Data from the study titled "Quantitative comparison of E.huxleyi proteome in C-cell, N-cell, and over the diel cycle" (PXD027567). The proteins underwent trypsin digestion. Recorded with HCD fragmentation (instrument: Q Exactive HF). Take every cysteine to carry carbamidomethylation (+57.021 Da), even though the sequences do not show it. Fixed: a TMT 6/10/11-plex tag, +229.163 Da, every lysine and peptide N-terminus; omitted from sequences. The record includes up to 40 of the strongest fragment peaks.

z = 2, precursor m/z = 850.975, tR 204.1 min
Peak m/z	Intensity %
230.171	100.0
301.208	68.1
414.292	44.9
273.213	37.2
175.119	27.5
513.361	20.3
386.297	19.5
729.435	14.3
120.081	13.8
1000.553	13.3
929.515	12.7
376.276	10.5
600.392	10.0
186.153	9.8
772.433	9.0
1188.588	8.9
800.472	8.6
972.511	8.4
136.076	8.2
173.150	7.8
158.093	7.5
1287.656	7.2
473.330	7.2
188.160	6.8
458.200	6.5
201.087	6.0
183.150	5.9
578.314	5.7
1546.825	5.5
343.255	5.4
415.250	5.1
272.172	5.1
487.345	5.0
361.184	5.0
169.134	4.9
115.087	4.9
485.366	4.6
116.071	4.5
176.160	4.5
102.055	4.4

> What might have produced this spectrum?
AIVSEAEAIINGER (near certain)

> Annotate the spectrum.
intact tag 230.17; b1 301.21; b2 414.29; a1 273.21; y1 175.12; b3 513.36; a2 386.30; b5 729.44; b8 1000.55; b7 929.52; b4 600.39; y7 772.43; y11 1188.59; b6 800.47; y9 972.51; y1-NH3 158.09; y12 1287.66; y4-NH3 458.20; EA internal 201.09; y3 361.18; a3 485.37; imm(E) 102.06

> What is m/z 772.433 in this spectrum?
Assignment for m/z 772.433: y7, i.e. the last 7 residues (AIINGER), charge 1+.

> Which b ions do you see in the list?
b1, b2, b3, b4, b5, b6, b7 and b8.